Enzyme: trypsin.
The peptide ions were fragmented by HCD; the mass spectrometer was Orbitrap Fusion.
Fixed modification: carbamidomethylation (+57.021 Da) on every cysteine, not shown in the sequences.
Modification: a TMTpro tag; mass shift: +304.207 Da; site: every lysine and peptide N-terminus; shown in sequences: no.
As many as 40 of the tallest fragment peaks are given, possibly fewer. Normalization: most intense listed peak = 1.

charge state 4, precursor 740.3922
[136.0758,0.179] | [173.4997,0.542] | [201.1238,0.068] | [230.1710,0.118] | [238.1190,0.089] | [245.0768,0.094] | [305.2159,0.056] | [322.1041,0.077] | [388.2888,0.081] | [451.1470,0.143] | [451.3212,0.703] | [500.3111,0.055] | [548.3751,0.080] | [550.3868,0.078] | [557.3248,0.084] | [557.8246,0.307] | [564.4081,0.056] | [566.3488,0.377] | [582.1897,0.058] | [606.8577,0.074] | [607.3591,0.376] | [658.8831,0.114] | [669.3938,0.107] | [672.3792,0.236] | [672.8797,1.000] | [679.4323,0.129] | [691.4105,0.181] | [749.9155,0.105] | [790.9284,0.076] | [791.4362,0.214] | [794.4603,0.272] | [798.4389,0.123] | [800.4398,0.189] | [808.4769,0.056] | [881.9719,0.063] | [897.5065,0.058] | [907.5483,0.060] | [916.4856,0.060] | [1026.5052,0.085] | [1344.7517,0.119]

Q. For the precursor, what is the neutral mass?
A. 2957.540 Da; that is (m/z − 1.00728) times 4.

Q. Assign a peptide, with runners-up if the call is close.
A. FKDDVMPGTYCEIDLDK 99%

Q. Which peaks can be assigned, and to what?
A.
- b6++, 672.8797
- y1, 451.3212
- y2, 566.3488
- b5++, 607.3591
- b4++, 557.8246
- y4, 794.4603
- b9-H2O++, 791.4362
- b9++, 800.4398
- imm. Y, 136.0758
- y3, 679.4323
- b6, 1344.7517
- b8++, 749.9155
- b12++, 1026.5052
- b10++, 881.9719
- y5, 907.5483
- cleaved tag, 305.2159
- b3++, 500.3111

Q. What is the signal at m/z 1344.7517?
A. Peak at m/z 1344.7517, assigned b6: the first 6 residues (FKDDVM), charge 1+.

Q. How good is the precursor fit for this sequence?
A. Against the calculated m/z of 740.3907, the error is +2.1 ppm.

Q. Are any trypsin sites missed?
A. Yes: after K2 (1 in all).

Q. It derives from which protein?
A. Transmembrane 9 superfamily member 3 (Tm9sf3, Q9ET30), residues 96 to 112.